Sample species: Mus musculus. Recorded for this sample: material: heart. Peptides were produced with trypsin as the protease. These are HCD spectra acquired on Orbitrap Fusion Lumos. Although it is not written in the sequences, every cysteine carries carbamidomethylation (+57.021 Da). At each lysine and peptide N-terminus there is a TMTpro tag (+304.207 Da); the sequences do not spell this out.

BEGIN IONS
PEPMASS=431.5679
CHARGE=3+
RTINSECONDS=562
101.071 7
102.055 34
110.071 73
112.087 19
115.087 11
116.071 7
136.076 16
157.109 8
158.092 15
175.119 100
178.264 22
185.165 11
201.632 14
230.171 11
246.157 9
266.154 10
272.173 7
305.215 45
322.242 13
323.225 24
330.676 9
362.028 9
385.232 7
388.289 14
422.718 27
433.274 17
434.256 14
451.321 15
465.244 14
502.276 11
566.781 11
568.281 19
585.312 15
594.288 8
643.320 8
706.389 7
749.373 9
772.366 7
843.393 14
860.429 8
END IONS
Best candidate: QAEEEARR
Chance of being right: 0.99
Modifications: only the fixed ones
Chemical formula: C46[13C]7H90N16[15N]2O19
Calculated monoisotopic mass: 1291.6805 Da
Mass error: +1.0 ppm
Explained intensity: 46%
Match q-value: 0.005
Source protein: Nexilin (Nexn, Q7TPW1)
Residues: 196-203
Taxon: Mus musculus
Observed mass: 1291.682 Da
Residues whose order the peaks leave open: A2-E3, A6-R7
Ions assigned: 101.07 is immonium Q; 102.06 is immonium E; 112.09 is immonium R-NH3; 157.11 is y1-H2O; 158.09 is y1-NH3; 175.12 is y1; 201.63 is y3++; 266.15 is y4++; 305.22 is whole tag; 330.68 is y5++; 385.23 is y3-NH3; 433.27 is b1; 643.32 is y5-NH3; 772.37 is y6-NH3; 843.39 is y7-NH3; 860.43 is y7